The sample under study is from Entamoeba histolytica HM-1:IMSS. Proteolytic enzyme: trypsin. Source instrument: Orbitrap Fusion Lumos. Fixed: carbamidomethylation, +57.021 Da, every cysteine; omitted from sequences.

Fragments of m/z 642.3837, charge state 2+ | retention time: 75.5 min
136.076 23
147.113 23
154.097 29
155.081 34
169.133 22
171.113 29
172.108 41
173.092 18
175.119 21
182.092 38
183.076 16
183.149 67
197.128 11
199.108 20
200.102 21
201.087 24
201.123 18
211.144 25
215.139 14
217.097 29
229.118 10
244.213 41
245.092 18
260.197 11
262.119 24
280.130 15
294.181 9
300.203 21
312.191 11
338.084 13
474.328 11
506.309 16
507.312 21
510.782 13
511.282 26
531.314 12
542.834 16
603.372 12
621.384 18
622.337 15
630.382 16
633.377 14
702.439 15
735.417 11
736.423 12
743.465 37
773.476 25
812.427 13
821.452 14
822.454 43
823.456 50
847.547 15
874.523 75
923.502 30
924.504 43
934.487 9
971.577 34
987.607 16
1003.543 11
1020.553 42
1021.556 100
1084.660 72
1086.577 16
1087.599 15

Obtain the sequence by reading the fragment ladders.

The precursor is at m/z 642.3837, its charge is 2+, and its neutral mass is 1282.753 Da.

Stepping through the y ions from the C-terminus, beginning from water plus a proton (19.018):
y1 147.113: +128.095 = K
y2 260.197: +113.084 = L/I
y4 474.328: +214.131 = perhaps L/I + T (order unknown)
y5 603.372: +129.044 = E
y6 702.439: +99.067 = V
y7 773.476: +71.037 = A
y8 874.523: +101.047 = T
y9 987.607: +113.084 = L/I
y10 1084.660: +97.053 = P
Last y ion to MH+: 199.10 = perhaps A + Q (order unknown)

b series | from N-terminus | start H+ (1.007):
b2 200.102: +199.095 = perhaps A + Q (order unknown)
b(n) 511.282: +311.180 = a gap (residues unknown)

What the steps support is <199.095>PLTAVE<214.131>LK; they leave the rest open. Mass does not tell L from I, so L stands for either.

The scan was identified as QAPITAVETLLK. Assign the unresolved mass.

199.095 = QA (calculated 199.096)
214.131 = TL (calculated 214.132)
Total: 1282.750 Da calculated, 1282.753 Da from the precursor.

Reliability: secure
Explained peaks: 147.11 [y1+], 172.11 [a2+], 182.09 [b2-H2O+], 183.08 [b2-NH3+], 200.10 [b2+], 260.20 [y2+], 280.13 [b3-NH3+], 294.18 [internal PIT-H2O], 312.19 [internal PIT], 474.33 [y4+], 511.28 [b5+], 542.83 [y10++], 603.37 [y5+], 633.38 [precursor-H2O++], 702.44 [y6+], 773.48 [y7+], 874.52 [y8+], 987.61 [y9+], 1084.66 [y10+]